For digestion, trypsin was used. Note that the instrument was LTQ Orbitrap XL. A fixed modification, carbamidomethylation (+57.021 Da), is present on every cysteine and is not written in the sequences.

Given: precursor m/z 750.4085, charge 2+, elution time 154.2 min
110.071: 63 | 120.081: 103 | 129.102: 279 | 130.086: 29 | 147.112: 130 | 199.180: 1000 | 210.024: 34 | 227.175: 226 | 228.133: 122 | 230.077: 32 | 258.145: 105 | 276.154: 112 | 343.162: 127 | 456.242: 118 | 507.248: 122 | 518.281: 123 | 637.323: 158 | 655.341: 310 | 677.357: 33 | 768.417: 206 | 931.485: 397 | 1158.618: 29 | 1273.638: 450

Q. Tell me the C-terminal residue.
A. It is lysine (K).

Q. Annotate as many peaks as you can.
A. 110.071 imm. H, 129.102 y1-H2O, 130.086 y1-NH3, 147.112 y1, 199.180 a2, 227.175 b2, 228.133 int. NL, 230.077 int. DN, 258.145 y2-H2O, 276.154 y2, 343.162 int. IDN, 456.242 b4, 518.281 y4, 637.323 y10 2+, 655.341 y5, 677.357 b11 2+, 768.417 y6, 931.485 y7, 1158.618 y9, 1273.638 y10

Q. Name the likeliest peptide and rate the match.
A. LIDNLYLHLEEK 99%

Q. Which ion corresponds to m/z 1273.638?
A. You are looking at y10 at m/z 1273.638, which corresponds to the last 10 residues (DNLYLHLEEK), charge 1+.